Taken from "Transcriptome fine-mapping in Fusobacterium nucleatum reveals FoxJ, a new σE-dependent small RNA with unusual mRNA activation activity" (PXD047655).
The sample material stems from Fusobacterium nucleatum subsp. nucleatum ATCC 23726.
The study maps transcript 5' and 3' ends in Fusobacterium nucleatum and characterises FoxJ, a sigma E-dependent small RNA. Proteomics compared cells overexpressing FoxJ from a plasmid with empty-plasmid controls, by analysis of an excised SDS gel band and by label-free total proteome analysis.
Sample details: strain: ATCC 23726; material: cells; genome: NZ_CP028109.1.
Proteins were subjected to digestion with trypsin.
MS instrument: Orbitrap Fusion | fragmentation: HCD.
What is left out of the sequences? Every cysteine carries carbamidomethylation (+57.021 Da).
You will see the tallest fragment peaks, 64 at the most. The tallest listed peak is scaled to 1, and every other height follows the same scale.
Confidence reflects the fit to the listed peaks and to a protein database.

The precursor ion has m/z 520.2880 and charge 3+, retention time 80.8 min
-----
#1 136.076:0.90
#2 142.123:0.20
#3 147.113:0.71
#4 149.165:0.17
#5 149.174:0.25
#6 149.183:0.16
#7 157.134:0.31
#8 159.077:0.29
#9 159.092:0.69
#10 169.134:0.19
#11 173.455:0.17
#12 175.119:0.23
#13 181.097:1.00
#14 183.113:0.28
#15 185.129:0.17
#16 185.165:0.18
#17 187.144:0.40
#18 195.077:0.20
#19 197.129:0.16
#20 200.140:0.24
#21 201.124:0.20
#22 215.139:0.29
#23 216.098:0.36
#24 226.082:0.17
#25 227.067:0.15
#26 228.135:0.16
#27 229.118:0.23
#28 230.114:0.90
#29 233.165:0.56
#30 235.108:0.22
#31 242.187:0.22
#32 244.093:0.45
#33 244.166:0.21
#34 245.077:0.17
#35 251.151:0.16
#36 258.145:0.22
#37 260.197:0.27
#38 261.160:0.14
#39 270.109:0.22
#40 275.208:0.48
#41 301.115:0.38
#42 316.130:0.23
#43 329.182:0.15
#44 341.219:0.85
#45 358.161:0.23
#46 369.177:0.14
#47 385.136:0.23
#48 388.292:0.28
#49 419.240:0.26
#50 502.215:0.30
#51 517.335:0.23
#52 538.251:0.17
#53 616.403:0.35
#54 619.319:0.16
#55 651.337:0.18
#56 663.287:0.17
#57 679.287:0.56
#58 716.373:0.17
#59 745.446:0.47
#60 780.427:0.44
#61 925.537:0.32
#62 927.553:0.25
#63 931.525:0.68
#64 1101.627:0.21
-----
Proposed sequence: LTNEGIWEVEIKK (possible); ITNEGIWEVEIKK (possible)
Observed mass: 1557.842 Da
Identified fragments (top candidate):
- 147.113: y1+
- 159.092: immonium W
- 931.525: y7+
- 275.208: y2+
- 745.446: y6+
- 187.144: a2+
- 301.115: internal NEG
- 616.403: y5+
- 215.139: b2+
- 388.292: y3+
- 517.335: y4+
- 358.161: internal EVE
- 1101.627: y9+
- 197.129: b2-H2O+
- 329.182: b3+